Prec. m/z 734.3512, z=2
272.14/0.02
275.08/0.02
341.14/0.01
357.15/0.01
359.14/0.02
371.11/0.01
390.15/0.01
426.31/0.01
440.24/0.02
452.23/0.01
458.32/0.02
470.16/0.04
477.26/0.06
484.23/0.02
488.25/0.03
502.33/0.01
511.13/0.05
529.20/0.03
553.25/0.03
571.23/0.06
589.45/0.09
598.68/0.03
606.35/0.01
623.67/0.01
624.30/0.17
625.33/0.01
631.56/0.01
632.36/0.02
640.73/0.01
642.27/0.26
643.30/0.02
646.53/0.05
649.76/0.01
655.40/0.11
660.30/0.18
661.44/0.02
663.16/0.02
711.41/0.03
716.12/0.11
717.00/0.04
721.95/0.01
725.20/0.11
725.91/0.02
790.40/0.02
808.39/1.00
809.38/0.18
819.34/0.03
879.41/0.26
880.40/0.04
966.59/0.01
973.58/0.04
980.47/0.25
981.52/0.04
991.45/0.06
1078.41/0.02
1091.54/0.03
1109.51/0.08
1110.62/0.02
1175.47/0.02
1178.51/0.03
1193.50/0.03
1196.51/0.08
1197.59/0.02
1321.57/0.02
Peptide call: SALSETAPSFSDQK
Confidence: 99%
Also possible: n/a
Mods: none
Chemical formula: C62H98N16O25
Precursor mass error: -0.7 ppm
Intensity explained: 83%
Backbone bonds with an ion: 12 of 13
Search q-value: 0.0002
Source protein: BMP family protein (JK351_01470, A0A8T5CVQ1)
Location: 133-146
Organism: Haloferax volcanii
Precursor neutral mass: 1466.688 Da
Stretches of unproven order: S1-A2
Fragment annotation: 275.08 [y2], 477.26 [y4], 624.30 [y5], 711.41 [y6], 808.39 [y7], 879.41 [y8], 980.47 [y9], 1109.51 [y10], 1196.51 [y11], 598.68 [y11²⁺], 655.40 [y12²⁺], 488.25 [b5], 589.45 [b6], 660.30 [b7], 991.45 [b10], 1078.41 [b11], 1193.50 [b12], 1321.57 [b13], 790.40 [y7-H2O], 1091.54 [y10-H2O], 1178.51 [y11-H2O], 470.16 [b5-H2O], 571.23 [b6-H2O], 642.27 [b7-H2O], 973.58 [b10-H2O], 725.20 [prec-H2O²⁺], 625.33 [y5 isotope], 661.44 [b7 isotope], 809.38 [y7 isotope], 880.40 [y8 isotope], 981.52 [y9 isotope], 1110.62 [y10 isotope], 1197.59 [y11 isotope]

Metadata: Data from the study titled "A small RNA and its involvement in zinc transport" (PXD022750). This sample is of Haloferax volcanii origin. Sample details: strain: H66; genotype: wild type; material: cells; extract: cytosolic fraction; medium: Hv-Ca medium with uracil; time: exponential phase (OD650 0.6-0.74). Enzymatic digestion was performed using trypsin. Spectra from LTQ Orbitrap Velos, fragmentation method CID. Fragment m/z values are accurate only to about 0.5.